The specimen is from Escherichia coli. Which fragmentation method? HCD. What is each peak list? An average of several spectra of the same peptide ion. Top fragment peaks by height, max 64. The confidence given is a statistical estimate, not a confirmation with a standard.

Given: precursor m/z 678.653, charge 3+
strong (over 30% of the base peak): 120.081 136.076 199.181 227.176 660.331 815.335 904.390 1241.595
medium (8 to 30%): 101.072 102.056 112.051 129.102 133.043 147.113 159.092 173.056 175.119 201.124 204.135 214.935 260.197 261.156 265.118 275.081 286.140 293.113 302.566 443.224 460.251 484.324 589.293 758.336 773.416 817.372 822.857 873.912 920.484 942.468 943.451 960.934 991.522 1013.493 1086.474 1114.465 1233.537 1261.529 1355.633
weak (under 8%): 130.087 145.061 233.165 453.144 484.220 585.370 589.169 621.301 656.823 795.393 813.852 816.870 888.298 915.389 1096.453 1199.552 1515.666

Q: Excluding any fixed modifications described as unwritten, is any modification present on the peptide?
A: Yes, list carbamidomethylation on C5 and a sodium ion in place of a proton on E13.

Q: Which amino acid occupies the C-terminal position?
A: Lysine (K).

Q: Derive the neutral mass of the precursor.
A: 2032.937 Da, the result of (m/z minus 1.00728) times 3.

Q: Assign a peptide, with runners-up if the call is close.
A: LLYEC[+57.0215]NPMAFLAEQAGGK + a sodium ion in place of a proton (+21.982 Da) (site open)
Match confidence: 99%

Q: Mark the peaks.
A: immonium Q 101.072 | immonium E 102.056 | immonium F 120.081 | y1-H2O 129.102 | y1-NH3 130.087 | immonium C(cam) 133.043 | immonium Y 136.076 | y1 147.113 | a2 199.181 | y2 204.135 | b2 227.176 | y3 261.156 | int. YE-CO 265.118 | int. C[+57.0215]N 275.081 | int. YE 293.113 | y5-NH3 443.224 | int. YEC[+57.0215] 453.144 | y5 460.251 | y12^2 621.301 | y14^2 758.336 | y8 795.393 | y15-H2O^2 813.852 | y15^2 822.857 | y16^2 904.390 | y9 942.468 | y17^2 960.934 | y10 1013.493 | y12 1241.595 | y13 1355.633 | y14 1515.666

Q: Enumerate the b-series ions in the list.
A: b2.

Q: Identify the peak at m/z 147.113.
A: m/z 147.113: y1, the last residue (K), charge 1+.